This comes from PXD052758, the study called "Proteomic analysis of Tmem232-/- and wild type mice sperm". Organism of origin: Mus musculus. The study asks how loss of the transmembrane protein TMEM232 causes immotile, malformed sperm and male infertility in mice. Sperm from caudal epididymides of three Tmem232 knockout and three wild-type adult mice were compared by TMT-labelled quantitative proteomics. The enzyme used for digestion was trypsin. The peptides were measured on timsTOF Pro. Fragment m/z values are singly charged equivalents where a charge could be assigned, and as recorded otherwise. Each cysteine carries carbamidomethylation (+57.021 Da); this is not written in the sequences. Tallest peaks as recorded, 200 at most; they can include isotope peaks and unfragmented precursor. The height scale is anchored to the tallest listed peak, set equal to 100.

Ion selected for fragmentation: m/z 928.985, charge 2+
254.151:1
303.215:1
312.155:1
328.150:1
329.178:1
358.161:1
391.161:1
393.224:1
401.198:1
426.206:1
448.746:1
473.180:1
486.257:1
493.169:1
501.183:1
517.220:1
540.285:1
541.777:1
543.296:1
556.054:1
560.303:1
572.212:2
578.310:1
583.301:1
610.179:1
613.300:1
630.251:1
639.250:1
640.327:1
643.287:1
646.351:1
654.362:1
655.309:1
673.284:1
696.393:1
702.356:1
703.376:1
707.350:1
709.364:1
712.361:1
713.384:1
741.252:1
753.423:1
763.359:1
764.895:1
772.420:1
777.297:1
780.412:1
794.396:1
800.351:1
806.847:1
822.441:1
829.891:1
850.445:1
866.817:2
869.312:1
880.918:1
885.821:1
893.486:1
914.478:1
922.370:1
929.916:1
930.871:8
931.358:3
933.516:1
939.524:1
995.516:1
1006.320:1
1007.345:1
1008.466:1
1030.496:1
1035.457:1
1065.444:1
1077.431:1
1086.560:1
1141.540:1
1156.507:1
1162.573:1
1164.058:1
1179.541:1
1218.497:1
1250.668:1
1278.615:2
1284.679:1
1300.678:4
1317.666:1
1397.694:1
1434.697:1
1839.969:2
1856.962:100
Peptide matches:
- ASGIIDTLFQDRFFAR, probability 60%
- another sequence or form, probability 40%
Precursor neutral mass: 1855.955 Da
Fragment assignments: 393.224 = y3, 540.285 = y4, 696.393 = y5, 1086.560 = y8, 1300.678 = y10, 764.895 = y12^2+, 893.486 = y15^2+, 329.178 = b4, 1317.666 = b12, 794.396 = y6-NH3, 1397.694 = y11-H2O, 640.327 = b7-H2O, 753.423 = b8-H2O, 1856.962 = precursor